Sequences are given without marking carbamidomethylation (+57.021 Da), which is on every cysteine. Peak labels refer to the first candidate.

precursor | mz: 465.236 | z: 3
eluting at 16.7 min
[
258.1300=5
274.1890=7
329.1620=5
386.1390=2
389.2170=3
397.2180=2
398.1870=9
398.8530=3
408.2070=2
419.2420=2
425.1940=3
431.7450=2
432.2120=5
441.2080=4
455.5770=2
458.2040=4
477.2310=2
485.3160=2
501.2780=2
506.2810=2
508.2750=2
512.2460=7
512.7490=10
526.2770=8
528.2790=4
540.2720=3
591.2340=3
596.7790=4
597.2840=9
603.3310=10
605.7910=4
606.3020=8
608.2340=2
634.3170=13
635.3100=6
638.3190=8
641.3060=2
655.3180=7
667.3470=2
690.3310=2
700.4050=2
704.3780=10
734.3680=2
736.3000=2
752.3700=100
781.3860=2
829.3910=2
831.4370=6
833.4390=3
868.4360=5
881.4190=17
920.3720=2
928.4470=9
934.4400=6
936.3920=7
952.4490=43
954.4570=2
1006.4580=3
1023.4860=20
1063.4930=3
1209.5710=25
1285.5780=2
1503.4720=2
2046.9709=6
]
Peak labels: 274.1890: y2, 329.1620: internal-AWA, 389.2170: y3, 432.2120: y7-H2O++, 441.2080: y7++, 458.2040: internal-WAAE, 512.2460: y9++, 526.2770: y4, 596.7790: y10-NH3++, 655.3180: y5, 734.3680: y6-H2O, 752.3700: y6, 868.4360: b8, 881.4190: y7, 934.4400: y8-H2O, 952.4490: y8, 1006.4580: y9-NH3, 1023.4860: y9, 1209.5710: y10
Ranking:
1) LAWAAEPEHDVR (0.99)
Mods: none
Monoisotopic mass: 1392.6786 Da
Share of listed intensity explained: 59%
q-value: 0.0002
Measured neutral mass: 1392.686 Da

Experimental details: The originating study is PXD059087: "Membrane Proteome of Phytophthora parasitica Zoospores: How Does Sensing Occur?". Sample: Phytophthora nicotianae. Recorded for this sample: material: zoospore flagella membrane fraction; time: zoospore stage; medium: V8 liquid medium, then 2% water agar for 7 days, zoospores released in water; extract: membrane-enriched (Mem-PER), SDS-PAGE gel band in-gel tryptic digest. The protease here was trypsin. Mass spectrometer used: timsTOF Pro.